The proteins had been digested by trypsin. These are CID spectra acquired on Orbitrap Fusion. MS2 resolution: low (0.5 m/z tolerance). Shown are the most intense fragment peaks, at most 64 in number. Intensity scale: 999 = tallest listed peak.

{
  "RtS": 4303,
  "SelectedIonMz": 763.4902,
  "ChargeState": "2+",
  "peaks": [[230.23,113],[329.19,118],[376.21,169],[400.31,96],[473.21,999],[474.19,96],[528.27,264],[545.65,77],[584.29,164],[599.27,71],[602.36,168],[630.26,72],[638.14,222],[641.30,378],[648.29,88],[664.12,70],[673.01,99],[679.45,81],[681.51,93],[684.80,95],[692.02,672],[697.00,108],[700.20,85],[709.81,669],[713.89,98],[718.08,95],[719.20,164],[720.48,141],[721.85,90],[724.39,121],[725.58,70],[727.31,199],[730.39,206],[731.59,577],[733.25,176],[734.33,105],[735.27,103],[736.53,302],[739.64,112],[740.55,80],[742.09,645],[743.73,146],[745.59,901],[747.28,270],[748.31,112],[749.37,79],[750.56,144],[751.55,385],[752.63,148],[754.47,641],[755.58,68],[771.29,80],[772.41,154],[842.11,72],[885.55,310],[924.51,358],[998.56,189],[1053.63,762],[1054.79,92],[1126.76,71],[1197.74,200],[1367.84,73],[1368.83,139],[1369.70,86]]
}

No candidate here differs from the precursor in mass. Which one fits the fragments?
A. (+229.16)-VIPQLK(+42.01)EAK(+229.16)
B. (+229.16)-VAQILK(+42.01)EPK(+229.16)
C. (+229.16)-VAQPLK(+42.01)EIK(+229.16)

B

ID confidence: confident
What each peak is: 329.19 [b1] | 376.21 [y1] | 400.31 [b2] | 473.21 [y2] | 474.19 [y2 isotope] | 528.27 [b3] | 584.29 [y3-H2O] | 599.27 [y8²⁺] | 602.36 [y3] | 641.30 [b4] | 736.53 [b5-H2O] | 772.41 [y4] | 885.55 [y5] | 924.51 [b6] | 998.56 [y6] | 1053.63 [b7] | 1054.79 [b7 isotope] | 1126.76 [y7] | 1197.74 [y8]